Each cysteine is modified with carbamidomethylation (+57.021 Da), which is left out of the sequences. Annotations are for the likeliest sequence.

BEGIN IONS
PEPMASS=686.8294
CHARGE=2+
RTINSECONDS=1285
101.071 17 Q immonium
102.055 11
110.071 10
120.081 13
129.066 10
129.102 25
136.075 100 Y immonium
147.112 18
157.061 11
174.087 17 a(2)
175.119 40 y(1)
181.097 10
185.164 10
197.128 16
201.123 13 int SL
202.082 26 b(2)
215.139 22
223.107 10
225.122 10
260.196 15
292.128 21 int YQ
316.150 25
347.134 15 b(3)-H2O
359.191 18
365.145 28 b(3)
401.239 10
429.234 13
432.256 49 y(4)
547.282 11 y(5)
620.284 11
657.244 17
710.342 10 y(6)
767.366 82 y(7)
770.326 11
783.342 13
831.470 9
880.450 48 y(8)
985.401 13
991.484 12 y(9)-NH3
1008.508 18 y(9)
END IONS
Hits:
* NSYQIGYDGSLR (almost certain)
Molecular formula: C59H89N17O21 | Theoretical neutral mass: 1371.6419 Da | Error: +1.7 ppm | Share of listed intensity explained: 61% | Cleavages seen: 8 of 11 | Organism: Homo sapiens | Residues the ladder does not order: N1-S2, G9-L11

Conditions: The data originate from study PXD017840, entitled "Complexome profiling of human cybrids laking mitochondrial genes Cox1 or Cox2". Organism(s): Homo sapiens. Complexome profiling asks how mitochondrial respiratory chain complexes and supercomplexes depend on each other structurally. The sample: run type: fraction series; strain: 143B osteosarcoma-derived cybrid; genotype: lacking mitochondrial MT-CO1 (Cox1); extract: blue-native gel slice, in-gel tryptic digest; fraction: 36. For digestion, trypsin was used. Instrument used: Q Exactive. Fragmentation used: HCD.